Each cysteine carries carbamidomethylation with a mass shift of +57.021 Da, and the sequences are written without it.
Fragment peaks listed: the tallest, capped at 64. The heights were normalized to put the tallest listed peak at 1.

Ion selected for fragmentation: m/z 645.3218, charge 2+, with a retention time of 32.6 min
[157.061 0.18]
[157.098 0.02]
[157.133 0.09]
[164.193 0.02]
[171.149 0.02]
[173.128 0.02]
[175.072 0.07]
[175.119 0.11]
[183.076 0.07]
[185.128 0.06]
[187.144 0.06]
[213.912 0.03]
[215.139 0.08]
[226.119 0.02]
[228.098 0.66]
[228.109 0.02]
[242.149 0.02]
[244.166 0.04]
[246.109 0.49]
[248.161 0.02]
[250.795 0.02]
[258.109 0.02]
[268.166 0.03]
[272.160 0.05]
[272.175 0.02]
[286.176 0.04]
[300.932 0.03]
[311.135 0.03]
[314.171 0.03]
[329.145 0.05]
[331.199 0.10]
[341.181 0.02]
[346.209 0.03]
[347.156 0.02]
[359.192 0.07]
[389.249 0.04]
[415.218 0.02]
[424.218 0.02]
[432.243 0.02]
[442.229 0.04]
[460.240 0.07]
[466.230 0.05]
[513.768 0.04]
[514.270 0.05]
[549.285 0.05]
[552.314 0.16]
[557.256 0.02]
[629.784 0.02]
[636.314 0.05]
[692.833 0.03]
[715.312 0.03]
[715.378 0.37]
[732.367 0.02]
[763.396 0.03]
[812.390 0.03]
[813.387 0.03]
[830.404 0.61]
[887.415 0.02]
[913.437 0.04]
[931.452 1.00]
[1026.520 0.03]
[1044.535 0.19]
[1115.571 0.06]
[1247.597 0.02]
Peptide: SSALTDYYK[+86.0368]R - 0.90
Modifications: hydroxyisobutyrylation on K9
Elemental formula: C57H88N14O20
Precursor error: -0.7 ppm
Intensity explained: 87%
Bonds covered: 8 of 9
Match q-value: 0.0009
Neutral mass: 1288.629 Da
Stretches of unproven order: none
Fragment annotation: y1 175.119, y2 389.249, y3 552.314, y4 715.378, y5 830.404, y6 931.452, y6^2 466.230, y7 1044.535, y8 1115.571, b2 175.072, b3 246.109, b4 359.192, b5 460.240, y5-H2O 812.390, y6-H2O 913.437, y7-H2O 1026.520, y7-H2O^2 513.768, y8-H2O^2 549.285, b2-H2O 157.061, b3-H2O 228.098, b4-H2O 341.181, b5-H2O 442.229, b6-H2O 557.256, a4 331.199, a5 432.243, precursor-H2O^2 636.314, int. AL-CO 157.133, int. AL 185.128, int. LT-CO 187.144, int. LT 215.139, int. ALT-H2O 268.166, int. SAL 272.160, int. ALT 286.176, y7-H2O^2 13C 514.270

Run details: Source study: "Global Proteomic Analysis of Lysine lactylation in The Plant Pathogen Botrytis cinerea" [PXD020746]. Sample conditions: organism: Botrytis cinerea; strain: B05.10; material: mycelium; genotype: wild type; medium: YEPD; extract: anti-lactyllysine enriched tryptic peptides. The proteins underwent trypsin digestion. Mass spectrometer: Q Exactive HF. Fragmentation method: HCD.